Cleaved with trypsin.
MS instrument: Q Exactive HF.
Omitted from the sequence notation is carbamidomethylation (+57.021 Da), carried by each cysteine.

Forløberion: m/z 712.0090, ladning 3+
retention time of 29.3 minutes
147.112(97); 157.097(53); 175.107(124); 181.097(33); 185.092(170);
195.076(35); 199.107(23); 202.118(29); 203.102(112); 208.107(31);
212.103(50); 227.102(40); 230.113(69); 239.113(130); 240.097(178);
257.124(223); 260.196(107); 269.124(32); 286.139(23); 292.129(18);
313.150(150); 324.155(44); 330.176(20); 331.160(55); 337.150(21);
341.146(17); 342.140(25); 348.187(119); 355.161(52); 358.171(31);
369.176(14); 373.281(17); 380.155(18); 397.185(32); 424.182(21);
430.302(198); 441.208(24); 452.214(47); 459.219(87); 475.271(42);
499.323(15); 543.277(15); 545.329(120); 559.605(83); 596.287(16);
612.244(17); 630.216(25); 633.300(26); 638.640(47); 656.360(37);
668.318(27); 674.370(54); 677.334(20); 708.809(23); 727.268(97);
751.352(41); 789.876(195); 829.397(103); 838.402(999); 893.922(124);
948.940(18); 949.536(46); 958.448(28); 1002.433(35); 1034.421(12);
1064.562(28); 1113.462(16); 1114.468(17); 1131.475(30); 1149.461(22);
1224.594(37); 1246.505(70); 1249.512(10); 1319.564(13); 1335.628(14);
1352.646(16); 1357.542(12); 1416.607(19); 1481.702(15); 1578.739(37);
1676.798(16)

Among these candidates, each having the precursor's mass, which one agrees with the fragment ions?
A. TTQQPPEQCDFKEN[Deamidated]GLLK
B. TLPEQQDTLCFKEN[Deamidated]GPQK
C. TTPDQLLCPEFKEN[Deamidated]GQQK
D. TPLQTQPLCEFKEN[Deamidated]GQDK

A. The b and y ion matches total 18 for A, 1 for B, 3 for C and 2 for D.

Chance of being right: 99%
Peak assignments: 147.112 (y1) | 260.196 (y2) | 373.281 (y3) | 430.302 (y4) | 545.329 (y5) | 674.370 (y6) | 949.536 (y8) | 475.271 (y8++) | 1064.562 (y9) | 1224.594 (y10) | 1352.646 (y11) | 1481.702 (y12) | 1578.739 (y13) | 789.876 (y13++) | 838.402 (y14++) | 203.102 (b2) | 331.160 (b3) | 459.219 (b4) | 656.360 (y6-H2O) | 1335.628 (y11-NH3) | 668.318 (y11-NH3++) | 829.397 (y14-H2O++) | 893.922 (y15-NH3++) | 185.092 (b2-H2O) | 313.150 (b3-H2O) | 441.208 (b4-H2O) | 175.107 (a2) | 199.107 (PE-CO internal) | 202.118 (TQ-CO internal) | 212.103 (TQ-H2O internal) | 227.102 (PE internal) | 230.113 (TQ internal) | 257.124 (QQ internal) | 286.139 (N[Deamidated]GL internal) | 324.155 (PPE internal) | 337.150 (PEQ-H2O internal) | 355.161 (PEQ internal) | 358.171 (TQQ internal) | 452.214 (QPPE internal) | 612.244 (PPEQC internal) | 630.216 (PEQCD internal) | 727.268 (PPEQCD internal)